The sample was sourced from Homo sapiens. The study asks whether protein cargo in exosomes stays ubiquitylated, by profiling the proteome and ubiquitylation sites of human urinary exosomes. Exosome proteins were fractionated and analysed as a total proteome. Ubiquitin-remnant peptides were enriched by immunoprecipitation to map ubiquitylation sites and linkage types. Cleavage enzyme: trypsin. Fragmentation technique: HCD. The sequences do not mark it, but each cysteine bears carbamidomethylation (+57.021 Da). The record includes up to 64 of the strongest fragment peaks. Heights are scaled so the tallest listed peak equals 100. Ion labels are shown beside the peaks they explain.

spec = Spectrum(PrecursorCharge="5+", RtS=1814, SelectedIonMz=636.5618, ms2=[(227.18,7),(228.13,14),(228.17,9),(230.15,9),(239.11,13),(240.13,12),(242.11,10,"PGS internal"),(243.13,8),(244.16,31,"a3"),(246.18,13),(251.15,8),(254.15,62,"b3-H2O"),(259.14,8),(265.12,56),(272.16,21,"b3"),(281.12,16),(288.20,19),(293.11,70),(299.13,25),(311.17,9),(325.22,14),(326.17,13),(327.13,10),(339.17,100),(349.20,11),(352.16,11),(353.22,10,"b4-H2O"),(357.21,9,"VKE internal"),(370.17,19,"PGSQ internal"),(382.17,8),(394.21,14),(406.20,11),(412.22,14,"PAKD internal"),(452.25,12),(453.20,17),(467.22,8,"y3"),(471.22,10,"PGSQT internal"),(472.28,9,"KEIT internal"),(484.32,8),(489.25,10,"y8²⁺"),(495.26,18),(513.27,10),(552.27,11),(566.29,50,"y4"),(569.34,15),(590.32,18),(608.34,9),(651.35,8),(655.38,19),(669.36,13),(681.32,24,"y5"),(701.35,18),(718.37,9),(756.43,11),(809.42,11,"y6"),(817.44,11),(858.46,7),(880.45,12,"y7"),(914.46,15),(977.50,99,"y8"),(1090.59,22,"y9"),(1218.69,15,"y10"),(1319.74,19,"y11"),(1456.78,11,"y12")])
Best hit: LASVPGSQTVVVKEITIHTKLPAKDVYER 0.90
Modified residues: none | Formula: C143H240N38O43 | Precursor error: -1.1 ppm | Intensity explained: 40% | Order not shown by the fragments: L1-S3, V4-I17, Y27-R29